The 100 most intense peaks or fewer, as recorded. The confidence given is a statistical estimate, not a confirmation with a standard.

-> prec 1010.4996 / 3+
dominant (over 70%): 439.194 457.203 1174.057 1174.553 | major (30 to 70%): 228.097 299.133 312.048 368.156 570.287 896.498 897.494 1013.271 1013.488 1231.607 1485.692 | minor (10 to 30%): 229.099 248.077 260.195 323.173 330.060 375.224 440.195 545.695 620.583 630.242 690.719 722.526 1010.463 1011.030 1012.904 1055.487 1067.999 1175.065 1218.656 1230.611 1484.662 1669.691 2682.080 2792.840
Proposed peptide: [+27.9949]-QAASAILGRPGPAPETPWFWSDQYDLK
P(correct): 40%
Observed mass: 3028.477 Da
Ions assigned: y2+ = 260.20, y3+ = 375.22, y11+ = 1484.66, y20++ = 1174.06, y21++ = 1230.61, b2+ = 228.10, b3+ = 299.13, b5+ = 457.20, b6+ = 570.29, b9+ = 896.50, b13+ = 1218.66, b4-H2O+ = 368.16, b5-H2O+ = 439.19, internal PGPA = 323.17, b2+ iso1 = 229.10, b5-H2O+ iso1 = 440.20, b9+ iso1 = 897.49, y20++ iso1 = 1174.55, y20++ iso2 = 1175.07

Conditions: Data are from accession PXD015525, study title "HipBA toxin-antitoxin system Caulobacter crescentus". The sample was taken from Caulobacter vibrioides NA1000. Sample details: strain: NA1000; material: cells; genotype: wild type; time: exponential phase; medium: PYE; extract: SCX fraction, IMAC phosphopeptide enrichment. The protein sample was treated with trypsin for digestion. Acquisition: HCD on Q Exactive.